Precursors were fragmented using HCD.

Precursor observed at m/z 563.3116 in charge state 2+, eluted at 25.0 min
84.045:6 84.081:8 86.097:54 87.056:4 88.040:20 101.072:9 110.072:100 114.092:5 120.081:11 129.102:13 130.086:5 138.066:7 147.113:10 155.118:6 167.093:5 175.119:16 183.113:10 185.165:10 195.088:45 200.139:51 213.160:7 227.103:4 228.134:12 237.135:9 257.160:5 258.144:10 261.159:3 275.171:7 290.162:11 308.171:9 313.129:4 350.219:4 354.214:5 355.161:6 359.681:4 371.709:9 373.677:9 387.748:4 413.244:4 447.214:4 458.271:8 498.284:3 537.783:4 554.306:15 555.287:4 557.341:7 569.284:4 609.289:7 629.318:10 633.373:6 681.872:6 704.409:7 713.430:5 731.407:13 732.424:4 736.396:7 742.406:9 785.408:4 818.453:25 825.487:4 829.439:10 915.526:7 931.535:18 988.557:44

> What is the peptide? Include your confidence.
HGINFVSPVR, 0.99

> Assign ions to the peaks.
86.097: immonium L/I
87.056: immonium N
110.072: immonium H
120.081: immonium F
167.093: a2
175.119: y1
195.088: b2
200.139: internal IN-CO
228.134: internal IN
257.160: y2-NH3
290.162: b3-H2O
308.171: b3
354.214: y3-NH3
458.271: y4
554.306: p-H2O^2
557.341: y5
569.284: b5
704.409: y6
818.453: y7
931.535: y8
988.557: y9

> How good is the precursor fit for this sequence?
The calculated m/z equals 563.3118; accordingly, the error equals -0.4 ppm.

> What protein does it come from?
Dipeptidyl peptidase 1 (CTSC, P53634), residues 241 to 250.

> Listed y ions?
y1, y4, y5, y6, y7, y8 and y9.

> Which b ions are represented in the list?
b2, b3 and b5.